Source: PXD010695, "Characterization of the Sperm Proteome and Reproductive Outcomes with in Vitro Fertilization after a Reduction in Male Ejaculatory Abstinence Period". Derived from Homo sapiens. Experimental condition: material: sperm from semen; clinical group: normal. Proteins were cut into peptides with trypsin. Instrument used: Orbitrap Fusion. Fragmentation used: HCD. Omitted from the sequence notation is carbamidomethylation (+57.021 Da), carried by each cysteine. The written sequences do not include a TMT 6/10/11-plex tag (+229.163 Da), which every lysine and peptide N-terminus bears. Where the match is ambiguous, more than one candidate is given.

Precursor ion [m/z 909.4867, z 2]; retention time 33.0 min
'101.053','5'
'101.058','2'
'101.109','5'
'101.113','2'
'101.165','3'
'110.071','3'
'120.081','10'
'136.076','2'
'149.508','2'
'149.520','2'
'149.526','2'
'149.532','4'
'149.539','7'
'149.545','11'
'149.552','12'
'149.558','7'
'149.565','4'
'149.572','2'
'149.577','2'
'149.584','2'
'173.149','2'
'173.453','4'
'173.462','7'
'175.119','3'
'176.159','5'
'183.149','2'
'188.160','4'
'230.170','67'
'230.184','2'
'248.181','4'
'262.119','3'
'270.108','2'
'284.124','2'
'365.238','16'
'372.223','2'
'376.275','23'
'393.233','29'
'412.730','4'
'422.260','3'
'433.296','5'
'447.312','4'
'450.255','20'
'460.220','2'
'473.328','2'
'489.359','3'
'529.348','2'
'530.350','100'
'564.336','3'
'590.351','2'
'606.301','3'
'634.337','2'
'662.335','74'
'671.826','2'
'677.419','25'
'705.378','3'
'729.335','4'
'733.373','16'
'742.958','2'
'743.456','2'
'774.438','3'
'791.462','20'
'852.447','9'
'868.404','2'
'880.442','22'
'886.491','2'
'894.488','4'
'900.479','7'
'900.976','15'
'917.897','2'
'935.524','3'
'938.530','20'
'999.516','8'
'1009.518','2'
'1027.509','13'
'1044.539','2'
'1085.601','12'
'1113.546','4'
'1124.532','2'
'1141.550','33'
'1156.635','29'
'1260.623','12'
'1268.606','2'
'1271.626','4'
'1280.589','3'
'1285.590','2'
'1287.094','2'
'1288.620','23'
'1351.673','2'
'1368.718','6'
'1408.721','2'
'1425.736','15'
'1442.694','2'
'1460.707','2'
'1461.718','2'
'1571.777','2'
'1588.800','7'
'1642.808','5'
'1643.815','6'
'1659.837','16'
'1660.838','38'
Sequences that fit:
  YGPDAFFNFPGK (confidence 0.99)
Modified residues: only the fixed ones
Formula: C83[13C]8H126N16[15N]2O21
Monoisotopic mass: 1816.9554 Da
Precursor error: +1.9 ppm
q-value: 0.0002
Source protein: Lipopolysaccharide-responsive and beige-like anchor protein (LRBA, P50851)
Residues: 201-212
Peak labels:
120.081  Imm-F
136.076  Imm-Y
230.170  whole tag
262.119  FN internal
270.108  GPD internal
284.124  PDA internal
365.238  a1
376.275  y1
393.233  b1
422.260  a2
433.296  y2
450.255  b2
530.350  y3
634.337  a4
662.335  b4
677.419  y4
705.378  a5
733.373  b5
774.438  y5-17
791.462  y5
852.447  a6
880.442  b6
900.479  parent-18(2+)
900.976  parent-17(2+)
938.530  y6
999.516  a7
1027.509  b7
1085.601  y7
1124.532  b8-17
1141.550  b8
1156.635  y8
1260.623  a9
1288.620  b9
1368.718  y10
1408.721  y11-17
1425.736  y11
1442.694  b11